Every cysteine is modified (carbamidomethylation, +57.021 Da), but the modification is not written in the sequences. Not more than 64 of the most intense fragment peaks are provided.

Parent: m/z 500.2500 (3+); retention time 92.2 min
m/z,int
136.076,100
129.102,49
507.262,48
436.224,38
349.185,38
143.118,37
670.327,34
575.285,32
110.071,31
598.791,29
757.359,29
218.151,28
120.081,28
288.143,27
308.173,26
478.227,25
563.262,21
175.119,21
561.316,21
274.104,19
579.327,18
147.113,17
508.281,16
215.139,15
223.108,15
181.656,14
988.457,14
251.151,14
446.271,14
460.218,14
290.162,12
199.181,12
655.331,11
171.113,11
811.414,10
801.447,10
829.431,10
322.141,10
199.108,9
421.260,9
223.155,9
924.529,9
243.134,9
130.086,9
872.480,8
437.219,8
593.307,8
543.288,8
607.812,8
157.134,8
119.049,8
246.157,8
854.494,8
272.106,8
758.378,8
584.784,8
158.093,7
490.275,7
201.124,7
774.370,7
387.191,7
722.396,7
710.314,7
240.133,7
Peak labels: y1 +K (147.113), y2 +A (218.151), y3 +M (349.185), y4 +S (436.224), y5 +A (507.262), y6 +Y (670.327), y7 +S (757.359), b2 +GI (171.113), b3 +H (308.173), b4 +I (421.260), b5 +S (508.281), b6 +A (579.327), b6++ (290.162), b8 +YS (829.431), y1-H2O (129.102), y1-NH3 (130.086), y2-NH3 (201.124), b5-H2O (490.275), b6-H2O (561.316), b8-H2O (811.414), a2 (143.118), internal IH-CO (223.155), internal IH (251.151), internal SAY (322.141), immonium H (110.071), immonium Y (136.076)
Putative peptide: GIHISAYSYASMAK
ID confidence: 0.99
Formula: C67H103N17O20S; Theoretical neutral mass: 1497.7286 Da; Bond coverage: 12 of 13; Taxon: Mycobacterium tuberculosis; Precursor neutral mass: 1497.728 Da; Order not shown by the fragments: G1-I2

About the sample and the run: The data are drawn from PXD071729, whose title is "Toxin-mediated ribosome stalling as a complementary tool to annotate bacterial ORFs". The sample derives from Mycobacterium tuberculosis H37Rv. Digestion was done with trypsin. The peptides were measured on Orbitrap Eclipse.